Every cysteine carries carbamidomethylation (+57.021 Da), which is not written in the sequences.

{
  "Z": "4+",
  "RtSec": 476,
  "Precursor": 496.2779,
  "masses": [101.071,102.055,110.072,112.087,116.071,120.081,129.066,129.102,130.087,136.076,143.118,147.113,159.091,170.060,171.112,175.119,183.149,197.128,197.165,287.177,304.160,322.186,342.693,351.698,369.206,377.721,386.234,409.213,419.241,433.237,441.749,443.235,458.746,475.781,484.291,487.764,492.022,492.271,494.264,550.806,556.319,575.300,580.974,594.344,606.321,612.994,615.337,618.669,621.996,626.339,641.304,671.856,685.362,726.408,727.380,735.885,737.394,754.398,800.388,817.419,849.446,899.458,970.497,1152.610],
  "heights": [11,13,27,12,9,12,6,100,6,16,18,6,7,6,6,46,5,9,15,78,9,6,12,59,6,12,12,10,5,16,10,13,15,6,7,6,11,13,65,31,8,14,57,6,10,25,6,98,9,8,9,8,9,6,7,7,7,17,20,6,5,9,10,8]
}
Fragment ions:
175.119: y1 +R
304.160: y2 +E
287.177: y4(2+) +IR
351.698: y5(2+) +E
817.419: y6 +D
409.213: y6(2+)
458.746: y7(2+) +V
494.264: y8(2+) +A
550.806: y9(2+) +I
671.856: y11(2+) +NQ
735.885: y12(2+) +Q
580.974: y14(3+) +NR
618.669: y15(3+) +L
377.721: b6(2+)
441.749: b7(2+) +Q
443.235: y3-NH3
556.319: y4-NH3
685.362: y5-NH3
342.693: y5-H2O(2+)
800.388: y6-NH3
899.458: y7-NH3
970.497: y8-NH3
606.321: y10-NH3(2+)
727.380: y12-NH3(2+)
369.206: b6-NH3(2+)
433.237: b7-NH3(2+)
492.022: prec-NH3(4+)
143.118: int. AV-CO
171.112: int. AV
101.071: immonium Q
102.055: immonium E
112.087: immonium R-NH3
492.271: prec-NH3(4+) iso1
Candidate: KLNRQNQIAVDEIRER (almost certain)
Formula: C82H144N30O27
Intensity explained: 65%
Organism: Homo sapiens

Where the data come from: The sample derives from Homo sapiens. For these spectra the fragmentation method was HCD.